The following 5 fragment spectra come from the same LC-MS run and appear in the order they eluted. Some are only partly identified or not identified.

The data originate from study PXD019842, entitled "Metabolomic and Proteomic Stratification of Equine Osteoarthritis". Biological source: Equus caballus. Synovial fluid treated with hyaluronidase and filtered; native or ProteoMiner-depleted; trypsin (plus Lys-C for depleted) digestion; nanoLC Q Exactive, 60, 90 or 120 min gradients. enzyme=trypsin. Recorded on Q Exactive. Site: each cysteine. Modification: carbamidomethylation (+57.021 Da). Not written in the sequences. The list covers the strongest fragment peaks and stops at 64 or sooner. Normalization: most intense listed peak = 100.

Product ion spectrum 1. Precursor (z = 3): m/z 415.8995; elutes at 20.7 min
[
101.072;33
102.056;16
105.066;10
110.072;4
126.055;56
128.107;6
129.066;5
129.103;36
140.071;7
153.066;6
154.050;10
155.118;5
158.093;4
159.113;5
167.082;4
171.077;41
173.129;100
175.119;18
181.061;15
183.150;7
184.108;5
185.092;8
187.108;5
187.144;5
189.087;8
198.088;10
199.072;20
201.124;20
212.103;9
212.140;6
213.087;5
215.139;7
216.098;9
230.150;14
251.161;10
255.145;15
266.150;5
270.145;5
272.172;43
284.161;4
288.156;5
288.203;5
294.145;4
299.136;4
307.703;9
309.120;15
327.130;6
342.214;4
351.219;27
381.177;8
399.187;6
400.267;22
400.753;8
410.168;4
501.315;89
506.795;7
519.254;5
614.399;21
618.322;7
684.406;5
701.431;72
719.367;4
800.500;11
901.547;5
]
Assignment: no peptide assigned

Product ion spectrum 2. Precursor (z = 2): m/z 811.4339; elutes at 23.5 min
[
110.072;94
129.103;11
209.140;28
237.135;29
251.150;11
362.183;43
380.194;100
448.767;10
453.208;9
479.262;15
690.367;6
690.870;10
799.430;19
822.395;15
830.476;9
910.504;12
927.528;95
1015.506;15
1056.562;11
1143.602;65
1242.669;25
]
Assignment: EIHVSEPPTETVRK 0.90
Annotation: 830.476 -> y7, 927.528 -> y8, 1056.562 -> y9, 1143.602 -> y10, 1242.669 -> y11, 690.367 -> y12^2+, 380.194 -> b3, 479.262 -> b4, 129.103 -> y1-18, 910.504 -> y8-17, 362.183 -> b3-18, 209.140 -> int(HV-28), 237.135 -> int(HV), 251.150 -> int(IH), 453.208 -> int(HVSE), 110.072 -> Imm-H, 690.870 -> y12^2+ iso1

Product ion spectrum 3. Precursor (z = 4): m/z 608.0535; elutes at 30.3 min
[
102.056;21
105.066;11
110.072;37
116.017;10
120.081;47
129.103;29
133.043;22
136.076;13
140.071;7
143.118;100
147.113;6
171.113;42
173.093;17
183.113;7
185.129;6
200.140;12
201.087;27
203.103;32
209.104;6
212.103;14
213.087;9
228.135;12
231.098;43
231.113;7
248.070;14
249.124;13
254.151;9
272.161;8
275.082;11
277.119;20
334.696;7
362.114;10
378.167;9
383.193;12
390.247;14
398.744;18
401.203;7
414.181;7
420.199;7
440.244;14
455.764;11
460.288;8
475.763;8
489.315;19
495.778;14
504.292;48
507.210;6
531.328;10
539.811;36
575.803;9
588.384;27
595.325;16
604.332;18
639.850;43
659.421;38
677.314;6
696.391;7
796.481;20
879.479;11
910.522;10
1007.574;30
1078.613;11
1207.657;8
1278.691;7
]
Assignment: AVTEFESCNLAEAPNHAVVSRK 0.99
Annotation: 147.113 -> y1, 390.247 -> y3, 489.315 -> y4, 588.384 -> y5, 659.421 -> y6, 796.481 -> y7, 398.744 -> y7^2+, 910.522 -> y8, 455.764 -> y8^2+, 1007.574 -> y9, 504.292 -> y9^2+, 1078.613 -> y10, 539.811 -> y10^2+, 1207.657 -> y11, 604.332 -> y11^2+, 1278.691 -> y12, 639.850 -> y12^2+, 696.391 -> y13^2+, 171.113 -> b2, 272.161 -> b3, 401.203 -> b4, 677.314 -> b6, 129.103 -> y1-18, 495.778 -> y9-17^2+, 595.325 -> y11-18^2+, 254.151 -> b3-18, 383.193 -> b4-18, 143.118 -> a2, 173.093 -> int(AE-28), 185.129 -> int(LA), 200.140 -> int(NL-28), 201.087 -> int(AE), 203.103 -> int(TE-28), 209.104 -> int(HA), 212.103 -> int(PN), 213.087 -> int(TE-18), 228.135 -> int(NL), 231.098 -> int(TE), 248.070 -> int(SC), 249.124 -> int(EF-28), 275.082 -> int(CN), 277.119 -> int(EF), 362.114 -> int(SCN), 378.167 -> int(TEF), 420.199 -> int(APNH), 507.210 -> int(TEFE), 102.056 -> Imm-E, 110.072 -> Imm-H, 120.081 -> Imm-F, 133.043 -> Imm-C(cam)

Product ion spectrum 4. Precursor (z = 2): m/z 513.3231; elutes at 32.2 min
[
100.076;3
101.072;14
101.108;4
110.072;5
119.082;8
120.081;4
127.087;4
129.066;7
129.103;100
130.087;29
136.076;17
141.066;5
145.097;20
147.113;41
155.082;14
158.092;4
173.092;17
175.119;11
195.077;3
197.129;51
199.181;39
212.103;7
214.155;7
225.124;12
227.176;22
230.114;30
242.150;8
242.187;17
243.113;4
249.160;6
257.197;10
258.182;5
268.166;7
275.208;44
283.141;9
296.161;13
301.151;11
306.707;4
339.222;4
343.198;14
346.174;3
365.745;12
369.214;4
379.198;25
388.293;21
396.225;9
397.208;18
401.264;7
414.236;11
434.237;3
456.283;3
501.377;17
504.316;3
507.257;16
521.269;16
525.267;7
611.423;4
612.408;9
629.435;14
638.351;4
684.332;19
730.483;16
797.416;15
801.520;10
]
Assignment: [Gln->pyro-Glu]-QLATQIIKK 0.99
Annotation: 147.113 -> y1, 275.208 -> y2, 388.293 -> y3, 501.377 -> y4, 629.435 -> y5, 730.483 -> y6, 365.745 -> y6^2+, 801.520 -> y7, 401.264 -> y7^2+, 225.124 -> b2, 296.161 -> b3, 397.208 -> b4, 525.267 -> b5, 638.351 -> b6, 129.103 -> y1-18, 130.087 -> y1-17, 257.197 -> y2-18, 258.182 -> y2-17, 612.408 -> y5-17, 306.707 -> y5-17^2+, 379.198 -> b4-18, 507.257 -> b5-18, 197.129 -> a2, 268.166 -> a3, 369.214 -> a4, 504.316 -> prec-18^2+, 145.097 -> int(AT-28), 155.082 -> int(AT-18), 173.092 -> int(AT), 199.181 -> int(II-28), 212.103 -> int(TQ-18), 214.155 -> int(QI-28), 227.176 -> int(II), 230.114 -> int(TQ), 242.150 -> int(QI), 242.187 -> int(IK), 283.141 -> int(ATQ-18), 301.151 -> int(ATQ), 343.198 -> int(TQI), 414.236 -> int(LATQ), 456.283 -> int(TQII), 101.072 -> Imm-Q, 101.108 -> Imm-K

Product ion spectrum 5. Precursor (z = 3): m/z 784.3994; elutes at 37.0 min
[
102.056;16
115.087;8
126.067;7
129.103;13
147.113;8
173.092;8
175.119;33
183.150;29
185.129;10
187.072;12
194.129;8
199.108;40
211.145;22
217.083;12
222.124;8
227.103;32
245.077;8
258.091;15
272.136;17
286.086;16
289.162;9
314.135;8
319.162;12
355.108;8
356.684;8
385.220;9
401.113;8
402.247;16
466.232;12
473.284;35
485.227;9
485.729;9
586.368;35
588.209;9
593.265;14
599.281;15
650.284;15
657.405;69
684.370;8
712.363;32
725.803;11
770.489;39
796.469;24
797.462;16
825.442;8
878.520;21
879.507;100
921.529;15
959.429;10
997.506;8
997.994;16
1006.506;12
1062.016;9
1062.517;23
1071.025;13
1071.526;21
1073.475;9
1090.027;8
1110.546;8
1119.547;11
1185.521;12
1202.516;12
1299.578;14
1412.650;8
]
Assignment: no peptide assigned